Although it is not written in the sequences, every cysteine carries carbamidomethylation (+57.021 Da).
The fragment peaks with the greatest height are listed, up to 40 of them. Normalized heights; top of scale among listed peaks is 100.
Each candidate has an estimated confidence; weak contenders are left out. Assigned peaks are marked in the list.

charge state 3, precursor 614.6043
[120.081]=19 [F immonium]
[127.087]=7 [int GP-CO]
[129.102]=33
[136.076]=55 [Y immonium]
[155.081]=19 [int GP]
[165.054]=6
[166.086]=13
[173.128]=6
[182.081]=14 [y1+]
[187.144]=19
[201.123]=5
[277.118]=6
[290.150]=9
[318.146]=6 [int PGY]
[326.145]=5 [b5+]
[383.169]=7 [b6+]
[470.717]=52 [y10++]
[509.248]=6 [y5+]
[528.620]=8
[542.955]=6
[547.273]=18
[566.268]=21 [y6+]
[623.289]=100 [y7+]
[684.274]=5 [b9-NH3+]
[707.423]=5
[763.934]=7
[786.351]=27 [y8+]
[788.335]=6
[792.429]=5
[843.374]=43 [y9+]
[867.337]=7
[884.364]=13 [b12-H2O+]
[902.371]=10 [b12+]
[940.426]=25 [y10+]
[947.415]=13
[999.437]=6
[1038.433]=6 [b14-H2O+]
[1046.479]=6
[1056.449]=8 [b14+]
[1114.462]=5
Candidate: GGGPGGGNFGGSPGYGGGRGGY (strong, 90%)
Mods: none | Elemental formula: C78H108N26O27 | Theoretical neutral mass: 1840.7877 Da | Protein match: Heterogeneous nuclear ribonucleoproteins A2/B1 (HNRNPA2B1, P22626) | Residues: 248-269 | Species: Homo sapiens | Order not fixed by the main ion series: G1-G5, G7-S12, G18-G21

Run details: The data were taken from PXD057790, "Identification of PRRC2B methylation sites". Source species: Homo sapiens. Anti-HA immunoprecipitation from HEK 293T cells; S-trap digestion with chymotrypsin, reduction and alkylation, Oasis HLB cleanup; nanoAcquity nanoLC on Q Exactive Plus, DDA Top10; Proteome Discoverer search for arginine methylation. The sample: strain: HEK 293T; extract: chymotrypsin digest. The proteins had been digested by chymotrypsin. Fragmentation was carried out by HCD.